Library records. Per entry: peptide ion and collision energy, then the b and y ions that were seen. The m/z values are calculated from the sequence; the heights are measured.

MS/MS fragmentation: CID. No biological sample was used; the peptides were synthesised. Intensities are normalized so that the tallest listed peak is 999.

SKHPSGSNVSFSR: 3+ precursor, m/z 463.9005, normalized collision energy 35
(216.134 m/z, 50) (b2),
(248.629 m/z, 30) (y4(2+)),
(262.151 m/z, 60) (y2),
(298.164 m/z, 30) (y5(2+)),
(341.169 m/z, 20) (b7(2+)),
(353.193 m/z, 50) (b3),
(355.185 m/z, 10) (y6(2+)),
(398.701 m/z, 80) (y7(2+)),
(409.219 m/z, 240) (y3),
(447.725 m/z, 420) (b9(2+)),
(450.246 m/z, 10) (b4),
(491.241 m/z, 100) (b10(2+)),
(496.251 m/z, 999) (y4),
(519.254 m/z, 180) (y10(2+)),
(537.278 m/z, 10) (b5),
(564.775 m/z, 20) (b11(2+)),
(587.784 m/z, 130) (y11(2+)),
(595.320 m/z, 110) (y5),
(681.331 m/z, 30) (b7),
(709.363 m/z, 20) (y6),
(795.374 m/z, 70) (b8),
(796.395 m/z, 30) (y7),
(853.416 m/z, 10) (y8),
(894.443 m/z, 20) (b9)

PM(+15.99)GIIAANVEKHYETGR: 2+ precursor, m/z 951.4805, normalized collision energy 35
(302.117 m/z, 40) (b3),
(333.188 m/z, 80) (y3),
(415.201 m/z, 120) (b4),
(462.231 m/z, 80) (y4),
(528.285 m/z, 120) (b5),
(559.783 m/z, 40) (y9(2+)),
(599.322 m/z, 160) (b6),
(625.294 m/z, 360) (y5),
(652.323 m/z, 120) (y11(2+)),
(670.359 m/z, 120) (b7),
(687.842 m/z, 80) (y12(2+)),
(720.869 m/z, 80) (b13(2+)),
(744.384 m/z, 240) (y13(2+)),
(762.353 m/z, 999) (y6),
(784.402 m/z, 240) (b8),
(785.390 m/z, 120) (b14(2+)),
(800.926 m/z, 40) (y14(2+)),
(829.436 m/z, 280) (y15(2+)),
(864.425 m/z, 40) (b16(2+)),
(883.471 m/z, 120) (b9),
(890.448 m/z, 519) (y7),
(902.954 m/z, 240) (y16(2+)),
(1012.513 m/z, 200) (b10),
(1019.490 m/z, 480) (y8),
(1118.559 m/z, 200) (y9),
(1140.608 m/z, 360) (b11),
(1232.602 m/z, 519) (y10),
(1277.667 m/z, 40) (b12),
(1303.639 m/z, 679) (y11),
(1374.676 m/z, 639) (y12),
(1440.730 m/z, 80) (b13),
(1487.760 m/z, 400) (y13),
(1569.773 m/z, 120) (b14),
(1657.866 m/z, 120) (y15),
(1727.842 m/z, 40) (b16)

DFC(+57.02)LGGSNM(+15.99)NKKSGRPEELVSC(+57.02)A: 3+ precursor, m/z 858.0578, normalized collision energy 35
(250.086 m/z, 20) (y2),
(263.103 m/z, 20) (b2),
(337.118 m/z, 70) (y3),
(423.133 m/z, 160) (b3),
(436.186 m/z, 10) (y4),
(536.217 m/z, 20) (b4),
(549.270 m/z, 10) (y5),
(593.239 m/z, 20) (b5),
(650.260 m/z, 10) (b6),
(666.832 m/z, 20) (y12(2+)),
(678.313 m/z, 10) (y6),
(684.805 m/z, 10) (b12(2+)),
(728.321 m/z, 10) (b13(2+)),
(730.880 m/z, 10) (y13(2+)),
(737.292 m/z, 50) (b7),
(787.901 m/z, 20) (y14(2+)),
(807.355 m/z, 30) (y7),
(834.883 m/z, 110) (b15(2+)),
(904.408 m/z, 30) (y8),
(918.441 m/z, 30) (y16(2+)),
(947.930 m/z, 30) (b17(2+)),
(961.957 m/z, 50) (y17(2+)),
(990.467 m/z, 190) (y18(2+)),
(1012.452 m/z, 80) (b18(2+)),
(1018.978 m/z, 839) (y19(2+)),
(1060.509 m/z, 60) (y9),
(1068.994 m/z, 190) (b19(2+)),
(1075.520 m/z, 390) (y20(2+)),
(1112.414 m/z, 20) (b10),
(1117.531 m/z, 20) (y10),
(1118.528 m/z, 999) (b20(2+)),
(1155.535 m/z, 210) (y21(2+)),
(1162.044 m/z, 370) (b21(2+)),
(1204.563 m/z, 40) (y11),
(1332.658 m/z, 10) (y12)

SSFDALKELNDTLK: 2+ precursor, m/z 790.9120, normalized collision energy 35
(322.140 m/z, 10) (b3),
(361.245 m/z, 10) (y3),
(375.195 m/z, 20) (b7(2+)),
(437.167 m/z, 90) (b4),
(480.772 m/z, 20) (y8(2+)),
(496.258 m/z, 20) (b9(2+)),
(508.204 m/z, 80) (b5),
(537.314 m/z, 50) (y9(2+)),
(572.832 m/z, 230) (y10(2+)),
(590.314 m/z, 10) (y5),
(610.793 m/z, 10) (b11(2+)),
(621.288 m/z, 110) (b6),
(630.346 m/z, 150) (y11(2+)),
(661.317 m/z, 30) (b12(2+)),
(703.880 m/z, 500) (y12(2+)),
(747.396 m/z, 70) (y13(2+)),
(749.383 m/z, 30) (b7),
(832.441 m/z, 170) (y7),
(960.536 m/z, 999) (y8),
(1073.620 m/z, 609) (y9),
(1144.657 m/z, 290) (y10),
(1259.684 m/z, 150) (y11),
(1406.753 m/z, 30) (y12),
(1434.711 m/z, 30) (b13)